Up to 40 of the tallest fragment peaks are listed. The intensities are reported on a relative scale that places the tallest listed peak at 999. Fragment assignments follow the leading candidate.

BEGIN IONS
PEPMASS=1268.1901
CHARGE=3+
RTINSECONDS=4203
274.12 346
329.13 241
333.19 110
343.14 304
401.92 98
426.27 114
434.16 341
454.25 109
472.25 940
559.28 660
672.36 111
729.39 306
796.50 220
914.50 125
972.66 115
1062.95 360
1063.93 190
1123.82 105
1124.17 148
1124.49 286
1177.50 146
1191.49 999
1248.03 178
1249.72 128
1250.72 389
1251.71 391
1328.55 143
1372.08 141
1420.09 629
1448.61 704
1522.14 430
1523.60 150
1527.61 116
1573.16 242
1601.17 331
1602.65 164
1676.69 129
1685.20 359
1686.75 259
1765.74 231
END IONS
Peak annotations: {"1191.49": "y22^2", "1448.61": "y27^2", "1420.09": "y26^2", "1522.14": "y28^2", "1062.95": "y20^2", "1685.20": "y32^2", "274.12": "b2", "434.16": "b3", "1601.17": "y30^2", "329.13": "internal C(+57.02)PA", "1248.03": "y23^2", "1676.69": "y32-17^2", "1527.61": "y14", "333.19": "y3", "1123.82": "y32^3"}
Possible identities:
- LC(+57.02)C(+57.02)PAGTFGPSC(+57.02)LPC(+57.02)PGGTERPC(+57.02)GGYGQC(+57.02)EGEGTR | strong
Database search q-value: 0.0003; Protein: Protein disulfide isomerase CRELD1 (CRELD1, Q96HD1); Protein positions: 141-175; Taxon: Homo sapiens; Measured neutral mass: 3801.548 Da; Order not shown by the fragments: L1-C2, P4-A5, G6-T7, P10-C12, P14-C15, P16-R21, P22-E32, G33-R35

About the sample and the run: Sample species: Homo sapiens. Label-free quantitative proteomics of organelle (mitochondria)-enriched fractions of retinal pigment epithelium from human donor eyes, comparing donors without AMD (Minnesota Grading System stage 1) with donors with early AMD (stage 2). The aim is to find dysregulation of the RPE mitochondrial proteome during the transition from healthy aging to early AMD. Recorded for this sample: material: retinal pigment epithelium, organelle-enriched fraction; clinical group: no AMD (Minnesota Grading System stage 1). Enzyme used for proteolysis: trypsin. The spectra were recorded on Orbitrap Fusion Lumos.